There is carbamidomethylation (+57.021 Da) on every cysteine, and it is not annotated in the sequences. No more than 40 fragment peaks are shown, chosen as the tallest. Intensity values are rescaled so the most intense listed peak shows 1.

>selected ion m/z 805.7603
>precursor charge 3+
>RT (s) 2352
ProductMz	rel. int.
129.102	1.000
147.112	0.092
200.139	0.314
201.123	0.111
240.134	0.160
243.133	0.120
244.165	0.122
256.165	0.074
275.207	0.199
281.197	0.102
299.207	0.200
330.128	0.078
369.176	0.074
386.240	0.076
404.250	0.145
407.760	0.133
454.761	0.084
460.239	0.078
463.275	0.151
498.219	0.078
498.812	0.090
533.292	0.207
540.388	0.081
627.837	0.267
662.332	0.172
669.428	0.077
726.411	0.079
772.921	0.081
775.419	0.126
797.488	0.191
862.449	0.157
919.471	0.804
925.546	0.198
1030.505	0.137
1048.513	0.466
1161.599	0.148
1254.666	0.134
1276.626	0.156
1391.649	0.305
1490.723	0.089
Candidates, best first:
  AKVKLEQQVDDLEGSLEQ[Deamidated]EKK - 99%
Elemental formula: C103H175N27O39; Intensity explained: 88%; Bond coverage: 18 of 20; Protein: Myosin-7 (MYH7, P12883); Organism: Homo sapiens; Precursor neutral mass: 2414.259 Da
Assignments: 129.102 [y1-H2O], 147.112 [y1], 200.139 [b2], 201.123 [int SL], 243.133 [int LE], 275.207 [y2], 281.197 [b3-H2O], 299.207 [b3], 330.128 [int VDD], 386.240 [y3-H2O], 404.250 [y3], 454.761 [b8-NH3++], 460.239 [y8++], 463.275 [b8++], 533.292 [y4], 540.388 [b5], 627.837 [b11++], 662.332 [y5], 669.428 [b6], 775.419 [y6], 797.488 [b7], 862.449 [y7], 919.471 [y8], 925.546 [b8], 1030.505 [y9-H2O], 1048.513 [y9], 1161.599 [y10], 1254.666 [b11], 1276.626 [y11], 1391.649 [y12], 1490.723 [y13]

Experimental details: Source organism: Homo sapiens. Sample conditions: clinical group: histologically normal; time: fetal; material: heart; extract: basic reversed-phase peptide fractionation; method: basic reversed-phase fractionation, LTQ Orbitrap Elite; fraction: 06. Proteins were digested with trypsin. Fragment ions were generated by HCD.